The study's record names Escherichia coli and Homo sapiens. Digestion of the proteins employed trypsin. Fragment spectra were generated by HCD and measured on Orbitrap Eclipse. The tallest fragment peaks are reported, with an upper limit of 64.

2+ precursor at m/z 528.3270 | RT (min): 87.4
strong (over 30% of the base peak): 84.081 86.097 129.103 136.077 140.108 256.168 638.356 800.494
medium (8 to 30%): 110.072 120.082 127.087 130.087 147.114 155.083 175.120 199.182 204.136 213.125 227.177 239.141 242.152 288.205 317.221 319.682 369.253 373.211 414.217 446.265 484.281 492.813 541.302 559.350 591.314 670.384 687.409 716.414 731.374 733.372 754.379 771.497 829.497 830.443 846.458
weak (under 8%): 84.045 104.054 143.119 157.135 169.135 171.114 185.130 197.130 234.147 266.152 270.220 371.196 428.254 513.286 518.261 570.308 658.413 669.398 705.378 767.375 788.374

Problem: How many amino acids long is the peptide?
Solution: Number of residues: 9.

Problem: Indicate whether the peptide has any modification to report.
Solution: Yes. Mods: propionylation on K2.

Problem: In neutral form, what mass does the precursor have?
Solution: 1054.639 Da = 2 × (m/z − 1.00728).

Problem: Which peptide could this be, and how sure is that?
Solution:
  AK(prop)LQIELGK 90%

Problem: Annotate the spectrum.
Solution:
147.114: y1
204.136: y2
317.221: y3
446.265: y4
559.350: y5
687.409: y6
800.494: y7
492.813: y8++
256.168: b2
369.253: b3
129.103: y1-H2O
130.087: y1-NH3
428.254: y4-H2O
669.398: y6-H2O
670.384: y6-NH3
239.141: b2-NH3
371.196: internal-QIE
484.281: internal-LQIE
84.045: E-H2O immonium
84.081: K-NH3 immonium
86.097: L/I immonium

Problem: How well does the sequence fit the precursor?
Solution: Compared with the calculated m/z (528.3266), the error amounts to +0.8 ppm.

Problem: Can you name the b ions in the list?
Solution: b2 and b3.